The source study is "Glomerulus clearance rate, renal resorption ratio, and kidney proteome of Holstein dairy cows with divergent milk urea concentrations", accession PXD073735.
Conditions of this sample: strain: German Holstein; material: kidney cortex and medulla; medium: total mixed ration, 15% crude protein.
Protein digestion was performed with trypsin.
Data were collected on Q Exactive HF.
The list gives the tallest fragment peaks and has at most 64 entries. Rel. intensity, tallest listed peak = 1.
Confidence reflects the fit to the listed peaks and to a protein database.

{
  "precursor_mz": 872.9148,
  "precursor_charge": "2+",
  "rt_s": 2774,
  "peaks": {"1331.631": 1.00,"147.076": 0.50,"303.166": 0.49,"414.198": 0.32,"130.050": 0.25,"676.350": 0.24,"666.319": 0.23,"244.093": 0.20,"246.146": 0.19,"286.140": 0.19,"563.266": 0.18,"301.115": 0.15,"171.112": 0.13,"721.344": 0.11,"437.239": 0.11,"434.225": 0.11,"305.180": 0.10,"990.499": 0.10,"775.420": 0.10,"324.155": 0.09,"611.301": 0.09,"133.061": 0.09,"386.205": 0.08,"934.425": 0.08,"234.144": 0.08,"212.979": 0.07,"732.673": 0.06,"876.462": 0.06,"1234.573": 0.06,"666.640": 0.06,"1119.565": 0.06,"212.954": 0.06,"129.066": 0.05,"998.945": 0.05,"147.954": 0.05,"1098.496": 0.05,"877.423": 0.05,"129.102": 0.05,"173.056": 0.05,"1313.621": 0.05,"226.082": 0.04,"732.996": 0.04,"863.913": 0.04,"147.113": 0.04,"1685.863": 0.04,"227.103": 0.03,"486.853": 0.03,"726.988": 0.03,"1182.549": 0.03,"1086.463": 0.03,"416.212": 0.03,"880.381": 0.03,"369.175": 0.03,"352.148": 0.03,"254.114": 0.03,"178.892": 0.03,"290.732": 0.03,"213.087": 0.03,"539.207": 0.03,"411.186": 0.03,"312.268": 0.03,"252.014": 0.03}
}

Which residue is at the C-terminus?
K, lysine.

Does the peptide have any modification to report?
No modification to report.

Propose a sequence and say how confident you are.
LGDQPDENTVIEEASK (confidence 0.99)

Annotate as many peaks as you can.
{"147.113": "y1", "234.144": "y2", "305.180": "y3", "434.225": "y4", "563.266": "y5", "676.350": "y6", "775.420": "y7", "876.462": "y8", "990.499": "y9", "1119.565": "y10", "1234.573": "y11", "1331.631": "y12", "666.319": "y12^2", "171.112": "b2", "286.140": "b3", "414.198": "b4", "1182.549": "b11", "129.102": "y1-H2O", "416.212": "y4-H2O", "1313.621": "y12-H2O", "721.344": "y13-H2O^2", "386.205": "a4", "863.913": "parent-H2O^2", "173.056": "internal-GD", "213.087": "internal-PD", "244.093": "internal-DQ", "301.115": "internal-GDQ"}

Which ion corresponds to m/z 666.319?
m/z 666.319 represents y12^2, namely the last 12 residues (PDENTVIEEASK), charge 2+.

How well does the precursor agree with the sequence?
Taking 872.9154 as the calculated m/z, the error equals -0.7 ppm.